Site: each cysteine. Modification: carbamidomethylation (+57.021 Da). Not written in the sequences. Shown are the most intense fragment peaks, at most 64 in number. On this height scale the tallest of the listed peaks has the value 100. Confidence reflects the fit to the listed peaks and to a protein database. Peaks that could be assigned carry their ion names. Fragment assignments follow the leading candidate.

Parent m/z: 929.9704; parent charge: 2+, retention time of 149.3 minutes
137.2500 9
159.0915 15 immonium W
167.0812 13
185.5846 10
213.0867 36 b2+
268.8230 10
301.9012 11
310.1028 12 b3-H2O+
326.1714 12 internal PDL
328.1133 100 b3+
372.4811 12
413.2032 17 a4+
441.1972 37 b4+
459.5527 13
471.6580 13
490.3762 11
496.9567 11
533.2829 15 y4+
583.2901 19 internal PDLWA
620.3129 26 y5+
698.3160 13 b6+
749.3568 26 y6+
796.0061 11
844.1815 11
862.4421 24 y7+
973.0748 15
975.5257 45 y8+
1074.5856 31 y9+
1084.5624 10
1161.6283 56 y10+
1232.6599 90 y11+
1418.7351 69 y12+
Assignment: DPDLWASVLLESNPFR (prob. 0.99)
Modifications: none
Chemical formula: C85H127N21O26
Calculated mass: 1857.9261 Da
Mass error: +0.1 ppm
Bonds covered: 11 of 15
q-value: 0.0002
Protein: Clathrin heavy chain (cltca, A0A671V0B5)
Position in protein: 957-972
Taxon: Sparus aurata
Neutral mass: 1857.926 Da
Order not fixed by the main ion series: D1-P2, N13-R16

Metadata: Source species: Sparus aurata. The digesting enzyme was trypsin. The mass spectrometer used for acquisition was Q Exactive.